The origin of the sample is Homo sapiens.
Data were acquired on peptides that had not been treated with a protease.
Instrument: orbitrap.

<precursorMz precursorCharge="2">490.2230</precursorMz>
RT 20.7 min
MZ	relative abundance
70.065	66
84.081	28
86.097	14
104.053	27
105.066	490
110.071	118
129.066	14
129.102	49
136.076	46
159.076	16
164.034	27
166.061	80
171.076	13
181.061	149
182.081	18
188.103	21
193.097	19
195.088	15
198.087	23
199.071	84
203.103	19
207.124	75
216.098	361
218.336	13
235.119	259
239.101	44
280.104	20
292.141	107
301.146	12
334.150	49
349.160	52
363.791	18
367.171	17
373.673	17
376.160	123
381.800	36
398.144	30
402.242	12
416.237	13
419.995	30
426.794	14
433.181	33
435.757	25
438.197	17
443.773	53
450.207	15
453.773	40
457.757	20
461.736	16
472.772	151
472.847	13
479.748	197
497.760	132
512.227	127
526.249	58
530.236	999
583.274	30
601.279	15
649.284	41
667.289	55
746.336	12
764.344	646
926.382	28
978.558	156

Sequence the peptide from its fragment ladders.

Charge 2+ and m/z 490.2230 put the neutral mass of the precursor at 978.431 Da.

y ladder (C-terminus first), start = water + proton (19.018):
y1 182.081: +163.063 = Y
y2 239.101: +57.020 = G
y3 376.160: +137.059 = H
y4 433.181: +57.021 = G
y5 530.236: +97.055 = P
y6 667.289: +137.053 = H
y7 764.344: +97.055 = P
Step from the final y ion to the whole peptide (MH+): 215.09 = a gap that may be N + T, or Q + S (this step gives no order)

The b ladder begins at 1.007 (a proton) and is read from the N-terminus:
b2 216.098: +215.091 = a gap that may be N + T, or Q + S (this step gives no order)
b4 450.207: +234.109 = a gap that may be A + Y, or F + S, or H + P (this step gives no order)

These singly charged ions give only part of the sequence: [215.091 Da]PHPGHGY.

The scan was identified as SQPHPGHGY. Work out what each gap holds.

215.091 Da is SQ, whose residues add up to 215.091.
Calculated mass 978.431 Da; observed 978.431 Da.

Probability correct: 99%
Peak annotations: 70.065 -> imm(P), 110.071 -> imm(H), 136.076 -> imm(Y), 182.081 -> y1, 188.103 -> a2, 195.088 -> GH internal, 198.087 -> b2-H2O, 199.071 -> b2-NH3, 207.124 -> PH-CO internal, 216.098 -> b2, 235.119 -> PH internal, 239.101 -> y2, 292.141 -> HPG internal, 334.150 -> y6++, 349.160 -> PGHG internal, 376.160 -> y3, 433.181 -> y4, 438.197 -> y8-NH3++, 450.207 -> b4, 526.249 -> PHPGH internal, 530.236 -> y5, 583.274 -> PHPGHG internal, 667.289 -> y6, 764.344 -> y7